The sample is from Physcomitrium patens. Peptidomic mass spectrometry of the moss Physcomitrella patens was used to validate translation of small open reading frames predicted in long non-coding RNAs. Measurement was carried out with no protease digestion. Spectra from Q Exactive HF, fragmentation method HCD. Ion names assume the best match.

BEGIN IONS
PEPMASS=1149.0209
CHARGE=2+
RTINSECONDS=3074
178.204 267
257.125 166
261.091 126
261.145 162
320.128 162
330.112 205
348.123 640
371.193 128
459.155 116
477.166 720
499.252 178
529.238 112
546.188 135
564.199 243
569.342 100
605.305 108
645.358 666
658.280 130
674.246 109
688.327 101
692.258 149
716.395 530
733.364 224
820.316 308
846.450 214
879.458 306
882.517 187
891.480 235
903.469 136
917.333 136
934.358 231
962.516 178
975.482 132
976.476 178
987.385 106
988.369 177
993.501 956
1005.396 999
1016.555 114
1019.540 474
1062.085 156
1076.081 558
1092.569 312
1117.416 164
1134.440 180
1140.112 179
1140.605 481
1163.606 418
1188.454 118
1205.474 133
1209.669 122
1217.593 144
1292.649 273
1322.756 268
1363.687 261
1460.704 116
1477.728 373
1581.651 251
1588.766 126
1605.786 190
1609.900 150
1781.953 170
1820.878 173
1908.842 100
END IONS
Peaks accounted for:
257.13	internal-QQ
261.09	internal-ME
261.15	y2
320.13	a3
330.11	b3-H2O
348.12	b3
371.19	y3-H2O
459.16	b4-H2O
477.17	b4
499.25	y4-H2O
546.19	b5-H2O
564.20	b5
645.36	y5
674.25	b6-H2O
692.26	b6
716.40	y6
820.32	b7
879.46	y7
917.33	b8-NH3
934.36	b8
976.48	y8-NH3
987.39	b9-H2O
988.37	b9-NH3
993.50	y8
1005.40	b9
1092.57	y9
1117.42	b10-NH3
1134.44	b10
1163.61	y10
1188.45	b11-NH3
1205.47	b11
1292.65	y11
1363.69	y12
1460.70	y13-NH3
1477.73	y13
1581.65	b14
1588.77	y14-NH3
1605.79	y14
1820.88	y16
1908.84	b17
Peptide call: [Acetyl]-SSMESQQNAEAVNYAKQQLE
Estimated probability: 99%
Also possible: nothing close
Monoisotopic mass: 2296.0278 Da
Precursor error: -0.2 ppm
Share of listed intensity explained: 69%
Protein match: Uncharacterized protein (LOC112291213, A0A2K1JGM8)
Location: 2-21
Organism: Physcomitrium patens
Order not fixed by the main ion series: S1-M3, K16-Q17, L19-E20
Probably mixed in: GSGPRVTKVGGNVISSLGDAANLQ/2 at m/z 1149.11, with y7 688.33, b9 882.52, y10 975.48, b13 1209.67, b14 1322.76, b17 1609.90, b19 1781.95